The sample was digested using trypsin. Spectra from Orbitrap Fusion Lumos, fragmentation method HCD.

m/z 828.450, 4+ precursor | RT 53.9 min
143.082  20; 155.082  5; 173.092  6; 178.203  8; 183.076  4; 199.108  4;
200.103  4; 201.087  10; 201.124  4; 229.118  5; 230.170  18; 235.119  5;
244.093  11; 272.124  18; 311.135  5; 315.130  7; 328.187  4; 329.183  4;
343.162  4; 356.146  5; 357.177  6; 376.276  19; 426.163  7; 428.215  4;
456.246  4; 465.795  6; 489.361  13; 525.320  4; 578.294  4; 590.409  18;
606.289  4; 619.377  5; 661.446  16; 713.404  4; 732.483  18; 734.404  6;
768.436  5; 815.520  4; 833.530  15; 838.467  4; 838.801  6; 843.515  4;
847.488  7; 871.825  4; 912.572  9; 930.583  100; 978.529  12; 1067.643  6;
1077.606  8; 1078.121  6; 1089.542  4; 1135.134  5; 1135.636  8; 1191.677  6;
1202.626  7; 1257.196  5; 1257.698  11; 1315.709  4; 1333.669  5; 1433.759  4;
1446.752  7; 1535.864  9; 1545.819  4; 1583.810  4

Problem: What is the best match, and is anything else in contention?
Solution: AAEAGADLVMLDNFK(+229.16)PEELHPTAATLK(+229.16)
Confidence in the match: 0.99

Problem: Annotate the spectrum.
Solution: 930.583 -> y7, 143.082 -> b2, 376.276 -> y1, 732.483 -> y5, 230.170 -> whole tag, 272.124 -> b3, 590.409 -> y3, 661.446 -> y4, 833.530 -> y6, 489.361 -> y2, 244.093 -> int(GAD), 1257.698 -> y18++ 13C, 201.087 -> int(AE), 1535.864 -> y12, 912.572 -> y7-H2O, 1135.636 -> y16++ 13C, 315.130 -> int(AGAD), 838.801 -> y18+++ 13C, 734.404 -> int(DNFK(+229.16)), 173.092 -> int(TA), 1067.643 -> y8, 465.795 -> y7++, 1191.677 -> y17++, 357.177 -> int(GADL), 229.118 -> int(DL), 356.146 -> int(PEE), 1257.196 -> y18++, 235.119 -> int(HP), 155.082 -> int(TA-H2O), 619.377 -> int(NFK(+229.16)), 1135.134 -> y16++, 768.436 -> y12++, 328.187 -> int(DLV), 183.076 -> int(AE-H2O), 525.320 -> y8-H2O++, 606.289 -> int(PEELH), 201.124 -> int(DL-CO), 838.467 -> y18+++, 200.103 -> int(AGA), 815.520 -> y6-H2O, 343.162 -> b4, 199.108 -> int(PT), 713.404 -> int(K(+229.16)PEE)

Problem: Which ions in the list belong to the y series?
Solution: y1, y2, y3, y4, y5, y6, y7, y8, y12, y16, y17 and y18.

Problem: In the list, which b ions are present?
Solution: b2, b3 and b4.

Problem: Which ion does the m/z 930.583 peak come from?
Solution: m/z 930.583 represents y7, namely the last 7 residues (PTAATLK), charge 1+.